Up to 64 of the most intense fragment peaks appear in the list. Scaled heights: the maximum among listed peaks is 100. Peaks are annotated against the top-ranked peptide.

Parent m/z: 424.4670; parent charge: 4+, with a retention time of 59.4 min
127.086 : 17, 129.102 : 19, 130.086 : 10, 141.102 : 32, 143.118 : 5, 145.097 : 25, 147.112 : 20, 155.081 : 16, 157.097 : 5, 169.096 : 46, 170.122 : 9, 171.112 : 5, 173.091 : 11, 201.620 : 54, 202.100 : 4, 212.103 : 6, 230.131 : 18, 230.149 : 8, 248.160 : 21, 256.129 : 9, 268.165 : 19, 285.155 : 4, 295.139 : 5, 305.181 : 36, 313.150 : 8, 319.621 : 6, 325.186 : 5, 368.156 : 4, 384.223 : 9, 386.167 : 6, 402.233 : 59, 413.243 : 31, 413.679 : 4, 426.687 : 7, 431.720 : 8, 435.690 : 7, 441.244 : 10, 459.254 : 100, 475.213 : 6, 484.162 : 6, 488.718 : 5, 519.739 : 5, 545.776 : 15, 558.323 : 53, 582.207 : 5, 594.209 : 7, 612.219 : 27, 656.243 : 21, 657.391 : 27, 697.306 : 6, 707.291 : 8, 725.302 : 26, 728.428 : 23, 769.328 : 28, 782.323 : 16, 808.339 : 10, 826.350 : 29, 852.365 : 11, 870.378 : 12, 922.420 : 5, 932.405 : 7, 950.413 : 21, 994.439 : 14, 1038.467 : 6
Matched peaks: y1 +K (147.112), y2 +T (248.160), y3 +G (305.181), y4 +P (402.233), y4²⁺ (201.620), y5 +G (459.254), y5²⁺ (230.131), y6 +V (558.323), y7 +V (657.391), y8 +A (728.428), y9²⁺ +P (413.243), b2 +TA (173.091), b7 (656.243), b8 +I (769.328), b9 +T (870.378), b11 +PA (1038.467), y1-H2O (129.102), y1-NH3 (130.086), y2-H2O (230.149), y4-H2O (384.223), y5-H2O (441.244), b2-H2O (155.081), b5-H2O (386.167), b9-H2O (852.365), a2 (145.097), int(PA-CO) (141.102), int(AV-CO) (143.118), int(VG) (157.097), int(PA) (169.096), int(AV) (171.112), int(GPG) (212.103), int(PGT) (256.129), int(PAV) (268.165), int(GPGT) (313.150)
Top candidate: TASGSIDITPAVVGPGTK with an aluminium ion in place of three protons (+23.958 Da) (unlocalised) [90%]
Precursor neutral mass: 1693.839 Da

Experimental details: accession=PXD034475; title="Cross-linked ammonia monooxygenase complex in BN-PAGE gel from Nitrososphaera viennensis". The sample was prepared from Nitrososphaera viennensis EN76. Conditions of this sample: strain: EN76; material: membrane protein complex (ammonia monooxygenase band); treatment: DSSO cross-linking; medium: freshwater medium with ammonium chloride and pyruvate, continuous culture; extract: DDM membrane extract, BN-PAGE band 7. Proteins were subjected to digestion with trypsin. Acquisition: HCD on Q Exactive HF.